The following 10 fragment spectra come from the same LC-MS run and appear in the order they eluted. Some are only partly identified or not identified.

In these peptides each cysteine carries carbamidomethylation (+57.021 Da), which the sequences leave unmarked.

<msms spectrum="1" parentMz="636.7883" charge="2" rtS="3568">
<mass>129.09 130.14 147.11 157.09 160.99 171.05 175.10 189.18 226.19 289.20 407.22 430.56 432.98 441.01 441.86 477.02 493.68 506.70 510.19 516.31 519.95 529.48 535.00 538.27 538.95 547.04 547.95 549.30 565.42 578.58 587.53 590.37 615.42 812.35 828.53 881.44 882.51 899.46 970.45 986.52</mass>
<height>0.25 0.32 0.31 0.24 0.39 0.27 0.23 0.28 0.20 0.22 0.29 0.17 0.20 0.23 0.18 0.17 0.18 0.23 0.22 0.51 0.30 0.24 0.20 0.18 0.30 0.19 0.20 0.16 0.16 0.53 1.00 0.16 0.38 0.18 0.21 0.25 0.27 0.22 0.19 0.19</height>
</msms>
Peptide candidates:
* TSSSS(ph)QVNLNR: medium, 80%
* TSSS(ph)SQVNLNR: very low, 15%
Localization is not certain.
Fragment ions (first sequence): 157.09 y(1)-H2O | 160.99 a(2) | 171.05 b(2)-H2O | 175.10 y(1) | 189.18 b(2) | 289.20 y(2) | 516.31 y(4) | 587.53 precursor-H3PO4^2 | 615.42 y(5) | 899.46 y(8)-H3PO4 | 986.52 y(9)-H3PO4

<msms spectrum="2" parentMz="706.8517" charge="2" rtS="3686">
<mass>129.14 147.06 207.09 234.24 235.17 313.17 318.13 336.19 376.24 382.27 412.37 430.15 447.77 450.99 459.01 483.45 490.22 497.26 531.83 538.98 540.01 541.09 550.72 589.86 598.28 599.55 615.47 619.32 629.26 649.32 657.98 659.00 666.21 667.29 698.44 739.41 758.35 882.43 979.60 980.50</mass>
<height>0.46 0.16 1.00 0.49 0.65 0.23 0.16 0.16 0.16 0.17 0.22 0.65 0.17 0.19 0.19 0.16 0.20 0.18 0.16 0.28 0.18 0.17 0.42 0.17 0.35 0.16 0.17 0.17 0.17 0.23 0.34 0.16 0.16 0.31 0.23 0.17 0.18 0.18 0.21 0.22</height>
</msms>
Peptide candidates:
* SFTPSKS(ph)PAPVSK: fairly high, 95%
Fragment ions: 129.14 y(1)-H2O | 147.06 y(1) | 207.09 a(2) | 234.24 y(2) | 235.17 b(2) | 318.13 b(3)-H2O | 336.19 b(3) | 430.15 y(4) | 589.86 y(11)^2 | 598.28 y(6) | 657.98 precursor-H3PO4^2 | 667.29 y(7)-H3PO4 | 882.43 y(9)-H3PO4 | 979.60 y(10)-H3PO4 | 980.50 y(9)

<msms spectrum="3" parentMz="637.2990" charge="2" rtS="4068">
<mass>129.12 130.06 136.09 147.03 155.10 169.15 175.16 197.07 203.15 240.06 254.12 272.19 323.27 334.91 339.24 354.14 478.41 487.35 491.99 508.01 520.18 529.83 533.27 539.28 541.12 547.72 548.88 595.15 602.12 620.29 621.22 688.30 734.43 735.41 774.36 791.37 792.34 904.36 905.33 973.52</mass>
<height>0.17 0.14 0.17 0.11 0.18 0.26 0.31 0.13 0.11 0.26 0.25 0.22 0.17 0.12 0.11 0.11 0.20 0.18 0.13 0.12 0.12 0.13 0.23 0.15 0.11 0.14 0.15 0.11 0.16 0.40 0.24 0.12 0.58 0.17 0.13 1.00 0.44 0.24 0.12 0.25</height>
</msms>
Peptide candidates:
* TTS(ph)LGNSGSTIR: fairly high, 95%
Fragment ions: 175.16 y(1) or a(2) | 203.15 b(2) | 272.19 b(3)-H3PO4 | 487.35 y(10)-H3PO4^2 | 533.27 y(5) | 620.29 y(6) | 734.43 y(7) | 735.41 y(7) isotope | 774.36 y(8)-NH3 | 791.37 y(8) | 792.34 y(8) isotope | 904.36 y(9) | 905.33 y(9) isotope | 973.52 y(10)-H3PO4

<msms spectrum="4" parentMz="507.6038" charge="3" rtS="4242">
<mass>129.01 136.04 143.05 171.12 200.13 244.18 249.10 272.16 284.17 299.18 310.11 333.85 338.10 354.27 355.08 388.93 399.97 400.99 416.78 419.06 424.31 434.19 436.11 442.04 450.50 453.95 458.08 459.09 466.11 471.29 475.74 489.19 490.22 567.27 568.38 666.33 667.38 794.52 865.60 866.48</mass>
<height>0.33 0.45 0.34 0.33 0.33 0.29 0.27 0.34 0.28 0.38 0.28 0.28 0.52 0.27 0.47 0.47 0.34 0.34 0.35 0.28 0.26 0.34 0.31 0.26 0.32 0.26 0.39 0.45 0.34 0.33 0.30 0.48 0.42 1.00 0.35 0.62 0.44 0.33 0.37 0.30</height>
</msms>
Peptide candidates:
* ENELAVAQVTGHPR: high, 99%
Fragment ions: 244.18 b(2) | 272.16 y(2) | 284.17 y(5)^2 | 333.85 y(6)^2 | 419.06 b(8)-H2O^2 | 424.31 y(8)-H2O^2 | 466.11 y(4) | 567.27 y(5) | 568.38 y(5) isotope | 666.33 y(6) | 794.52 y(7) | 865.60 y(8)

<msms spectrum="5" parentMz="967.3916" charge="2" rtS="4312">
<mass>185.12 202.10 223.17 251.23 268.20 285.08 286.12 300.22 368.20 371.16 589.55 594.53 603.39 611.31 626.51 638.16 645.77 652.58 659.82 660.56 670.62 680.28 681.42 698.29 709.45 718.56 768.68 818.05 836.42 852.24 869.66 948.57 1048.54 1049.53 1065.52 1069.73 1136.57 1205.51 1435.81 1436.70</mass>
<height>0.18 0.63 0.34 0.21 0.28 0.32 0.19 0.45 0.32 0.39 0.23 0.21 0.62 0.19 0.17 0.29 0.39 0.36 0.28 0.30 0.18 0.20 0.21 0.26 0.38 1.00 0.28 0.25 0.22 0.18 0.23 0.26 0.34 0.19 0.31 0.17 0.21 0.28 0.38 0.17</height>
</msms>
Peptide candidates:
* NST(ph)PSDASS(ph)TKNTDHIV: very low, 10%
* NSTPS(ph)DASS(ph)TKNTDHIV: very low, 10%
* NSTPSDAS(ph)S(ph)TKNTDHIV: very low, 10%
* NST(ph)PSDAS(ph)STKNTDHIV: very low, 10%
Localization is not certain.
Fragment ions (first sequence): 185.12 b(2)-NH3 | 202.10 b(2) | 285.08 b(3)-H3PO4 | 368.20 y(3) | 680.28 y(6)-H2O | 681.42 y(6)-NH3 | 698.29 y(6) | 818.05 y(15)-H3PO4^2 | 852.24 b(15)^2

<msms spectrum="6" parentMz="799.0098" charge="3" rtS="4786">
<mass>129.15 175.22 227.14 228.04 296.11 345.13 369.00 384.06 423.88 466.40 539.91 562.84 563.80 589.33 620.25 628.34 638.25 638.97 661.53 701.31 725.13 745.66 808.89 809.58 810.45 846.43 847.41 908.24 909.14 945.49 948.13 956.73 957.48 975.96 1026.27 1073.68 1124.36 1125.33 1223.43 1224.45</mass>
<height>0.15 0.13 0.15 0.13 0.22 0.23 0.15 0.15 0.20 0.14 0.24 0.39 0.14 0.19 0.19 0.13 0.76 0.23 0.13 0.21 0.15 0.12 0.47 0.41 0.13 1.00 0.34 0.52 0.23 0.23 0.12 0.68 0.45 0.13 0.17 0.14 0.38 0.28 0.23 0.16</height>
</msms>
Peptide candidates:
* SGSHS(ph)NDEDDVVQVPETSSPTK: low, 45%
* S(ph)GSHSNDEDDVVQVPETSSPTK: very low, 20%
* SGS(ph)HSNDEDDVVQVPETSSPTK: very low, 20%
Localization is not certain.
Fragment ions (first sequence): 129.15 y(1)-H2O | 345.13 y(3) | 423.88 y(8)^2 | 562.84 b(10)^2 | 620.25 y(6) | 846.43 y(8) | 847.41 y(8) isotope | 945.49 y(9) | 1026.27 b(10)-H3PO4 or b(19)^2 | 1073.68 y(10) or y(19)-H2O^2 | 1124.36 b(10) | 1125.33 b(10) isotope | 1223.43 b(11)

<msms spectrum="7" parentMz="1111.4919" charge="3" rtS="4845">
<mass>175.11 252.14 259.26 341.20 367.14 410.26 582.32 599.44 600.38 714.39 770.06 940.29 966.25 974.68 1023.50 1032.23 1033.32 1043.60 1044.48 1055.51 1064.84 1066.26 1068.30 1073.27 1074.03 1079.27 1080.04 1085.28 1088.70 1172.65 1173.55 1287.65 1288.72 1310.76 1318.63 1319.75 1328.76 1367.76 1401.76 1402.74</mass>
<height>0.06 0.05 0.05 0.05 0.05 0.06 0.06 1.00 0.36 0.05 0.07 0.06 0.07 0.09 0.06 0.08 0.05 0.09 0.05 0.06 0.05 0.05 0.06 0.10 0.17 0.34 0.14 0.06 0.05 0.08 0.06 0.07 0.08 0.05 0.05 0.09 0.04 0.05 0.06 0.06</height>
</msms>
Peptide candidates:
* AIRS(ph)GNEEESGNEQVNHNDEAEEDPLLTR: fairly high, 85%
* AIRSGNEEES(ph)GNEQVNHNDEAEEDPLLTR: very low, 15%
Localization is not certain.
Fragment ions (first sequence): 175.11 y(1) | 259.26 y(2)-NH3 | 341.20 b(3) | 410.26 b(4)-H3PO4 | 582.32 y(5)-NH3 | 599.44 y(5) | 600.38 y(5) isotope | 714.39 y(6) | 770.06 y(13)^2 | 974.68 b(18)-H3PO4^2 | 1023.50 b(18)^2 | 1032.23 b(19)-H3PO4^2 | 1043.60 y(9) | 1044.48 y(9) isotope | 1055.51 b(10)-H3PO4 | 1079.27 precursor-H3PO4^3 | 1172.65 y(10) | 1173.55 y(10) isotope | 1287.65 y(11) | 1401.76 y(12) | 1402.74 y(12) isotope

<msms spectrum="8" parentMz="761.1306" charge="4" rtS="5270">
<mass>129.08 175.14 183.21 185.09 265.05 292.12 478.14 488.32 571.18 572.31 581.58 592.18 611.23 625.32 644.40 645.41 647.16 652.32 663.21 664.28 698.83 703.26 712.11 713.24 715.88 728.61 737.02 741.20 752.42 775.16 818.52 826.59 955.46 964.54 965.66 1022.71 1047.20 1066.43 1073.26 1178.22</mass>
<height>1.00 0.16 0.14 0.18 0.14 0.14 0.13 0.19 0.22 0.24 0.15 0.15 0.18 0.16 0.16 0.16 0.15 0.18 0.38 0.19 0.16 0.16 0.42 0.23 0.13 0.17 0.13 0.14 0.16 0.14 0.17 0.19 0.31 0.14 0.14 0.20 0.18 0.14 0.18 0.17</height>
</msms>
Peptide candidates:
* EYKPAPLTLAETHSPNAS(ph)VENSHTIVR: fairly high, 90%
* EYKPAPLTLAETHS(ph)PNASVENSHTIVR: very low, 5%
Localization is not certain.
Fragment ions (first sequence): 175.14 y(1) | 265.05 a(2) | 488.32 y(4) | 572.31 b(5)-NH3 | 611.23 y(10)^2 | 625.32 y(5) | 663.21 b(18)^3 | 737.02 precursor-H3PO4^4 | 752.42 y(13)^2 | 818.52 b(15)^2 or y(22)^3 | 955.46 y(8) | 1022.71 y(19)-H3PO4^2 | 1073.26 y(20)-H3PO4^2 | 1178.22 y(22)-H3PO4^2

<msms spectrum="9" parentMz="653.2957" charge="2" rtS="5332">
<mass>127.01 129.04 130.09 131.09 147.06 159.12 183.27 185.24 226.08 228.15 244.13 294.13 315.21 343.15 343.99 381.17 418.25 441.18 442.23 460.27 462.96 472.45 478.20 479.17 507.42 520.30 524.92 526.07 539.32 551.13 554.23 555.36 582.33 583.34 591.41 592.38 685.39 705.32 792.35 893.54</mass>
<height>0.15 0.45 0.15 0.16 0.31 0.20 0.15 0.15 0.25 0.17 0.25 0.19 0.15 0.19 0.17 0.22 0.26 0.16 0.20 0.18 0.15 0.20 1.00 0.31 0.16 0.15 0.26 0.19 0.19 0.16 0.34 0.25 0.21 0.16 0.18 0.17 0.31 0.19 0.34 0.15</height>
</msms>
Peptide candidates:
* ASS(ph)STSNLPSFK: medium, 65%
* ASSS(ph)TSNLPSFK: very low, 25%
* AS(ph)SSTSNLPSFK: very low, 5%
Localization is not certain.
Fragment ions (first sequence): 129.04 y(1)-H2O | 131.09 a(2) | 147.06 y(1) | 159.12 b(2) | 228.15 b(3)-H3PO4 | 294.13 y(2) | 315.21 b(4)-H3PO4 | 381.17 y(3) | 478.20 y(4) | 479.17 y(4) isotope | 591.41 y(5) | 705.32 y(6) | 792.35 y(7) | 893.54 y(8)

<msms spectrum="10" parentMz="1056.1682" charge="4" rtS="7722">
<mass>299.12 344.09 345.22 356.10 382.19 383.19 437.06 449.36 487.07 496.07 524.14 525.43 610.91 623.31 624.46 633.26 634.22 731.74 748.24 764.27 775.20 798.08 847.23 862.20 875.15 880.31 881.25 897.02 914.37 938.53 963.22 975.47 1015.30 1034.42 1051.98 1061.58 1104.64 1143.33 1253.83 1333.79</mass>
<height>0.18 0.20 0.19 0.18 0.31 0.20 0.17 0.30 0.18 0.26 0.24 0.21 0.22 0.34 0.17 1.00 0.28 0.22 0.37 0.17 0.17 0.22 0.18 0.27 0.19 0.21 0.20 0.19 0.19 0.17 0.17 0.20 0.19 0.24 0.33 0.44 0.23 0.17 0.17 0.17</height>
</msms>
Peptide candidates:
* DHEAAVAS(ph)VTAADNDDPMDIDDTDADT(ph)DAENLDPSSQSK: very low, 20%
* DHEAAVASVT(ph)AADNDDPMDIDDTDADT(ph)DAENLDPSSQSK: very low, 20%
* DHEAAVAS(ph)VTAADNDDPMDIDDT(ph)DADTDAENLDPSSQSK: very low, 15%
* DHEAAVASVT(ph)AADNDDPMDIDDT(ph)DADTDAENLDPSSQSK: very low, 15%
Localization is not certain.
Fragment ions (first sequence): 382.19 b(3) | 449.36 y(4) | 524.14 b(5) | 610.91 b(13)-H3PO4^2 | 623.31 b(6) | 624.46 b(6) isotope | 633.26 y(6) | 634.22 y(6) isotope | 748.24 y(7) | 880.31 b(17)^2 | 897.02 b(18)-H3PO4^2 | 975.47 y(9) | 1034.42 b(11)-H3PO4 | 1051.98 precursor-H2O^4 | 1061.58 b(10) | 1104.64 y(10)

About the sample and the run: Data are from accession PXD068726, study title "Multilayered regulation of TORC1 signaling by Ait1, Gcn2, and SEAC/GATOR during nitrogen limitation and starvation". The sample analysed here came from Saccharomyces cerevisiae. Proteins reduced/alkylated (TCEP, iodoacetamide), digested with LysC then trypsin, C18 desalted, phosphopeptides enriched with Ti(IV)-IMAC (flow-through kept for total protein); label-free LC-MS/MS on Orbitrap Fusion Lumos. Digestion: trypsin. Mass spectrometer: Orbitrap Fusion Lumos. Fragment masses are of low resolution, good to about 0.5 m/z.